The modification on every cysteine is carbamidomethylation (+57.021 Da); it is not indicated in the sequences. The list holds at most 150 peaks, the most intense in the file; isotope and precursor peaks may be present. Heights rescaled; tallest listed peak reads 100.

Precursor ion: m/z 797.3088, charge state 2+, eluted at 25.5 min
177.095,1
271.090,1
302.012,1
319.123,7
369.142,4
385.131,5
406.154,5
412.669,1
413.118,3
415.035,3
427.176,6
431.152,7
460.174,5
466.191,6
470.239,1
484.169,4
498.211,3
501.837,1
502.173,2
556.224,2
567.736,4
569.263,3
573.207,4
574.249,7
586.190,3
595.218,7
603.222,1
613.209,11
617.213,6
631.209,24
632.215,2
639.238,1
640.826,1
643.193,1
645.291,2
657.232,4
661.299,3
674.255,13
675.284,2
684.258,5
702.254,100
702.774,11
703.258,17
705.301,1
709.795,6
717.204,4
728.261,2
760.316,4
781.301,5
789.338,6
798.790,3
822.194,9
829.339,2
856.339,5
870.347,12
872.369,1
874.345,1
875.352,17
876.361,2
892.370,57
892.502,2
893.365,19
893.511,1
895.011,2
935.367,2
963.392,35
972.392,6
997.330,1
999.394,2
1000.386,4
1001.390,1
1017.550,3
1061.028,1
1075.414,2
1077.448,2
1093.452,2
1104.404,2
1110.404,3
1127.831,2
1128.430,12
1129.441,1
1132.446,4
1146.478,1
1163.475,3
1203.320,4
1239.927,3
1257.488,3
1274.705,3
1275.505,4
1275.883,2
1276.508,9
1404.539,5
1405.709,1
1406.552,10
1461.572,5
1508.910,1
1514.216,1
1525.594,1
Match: EGDEAEAPAEEFEGN
Reliability: very high, 99%
Other possibilities: none
PTMs: none
Monoisotopic mass: 1592.6114 Da
Mass error: -5.3 ppm
Share of listed intensity explained: 62%
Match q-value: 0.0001
Species: Periconia digitata
Observed mass: 1592.603 Da
Termini: one end was not made by the enzyme
Residues whose order the peaks leave open: E1-E4, P8-A9
Matched peaks: b7 at 702.254, y8 at 892.370, y9 at 963.392, b6 at 631.209, y8-NH3 at 875.352, b7 M+1 at 703.258, a7 at 674.255, b9 at 870.347, b11 at 1128.430, b6-H2O at 613.209, y3 at 319.123, int(PAEEF) at 574.249, y4 at 466.191, b13 at 1404.539, b7-H2O at 684.258, b14 at 1461.572, b8-H2O at 781.301, b12 at 1275.505, b5-H2O at 484.169, y11 at 1163.475, b12-H2O at 1257.488, b11-H2O at 1110.404, y10-NH3 at 1075.414, b5 at 502.173, y8-NH3 M+1 at 876.361, b10 at 999.394, b6 M+1 at 632.215, b11 M+1 at 1129.441, y8-H2O at 874.345, a6 at 603.222

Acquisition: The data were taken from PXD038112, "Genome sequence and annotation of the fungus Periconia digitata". The sample originates from Periconia digitata. Conditions of this sample: strain: Y3 (CNCM I-4278); material: mycelium. Proteolysis: trypsin. MS instrument: timsTOF Pro.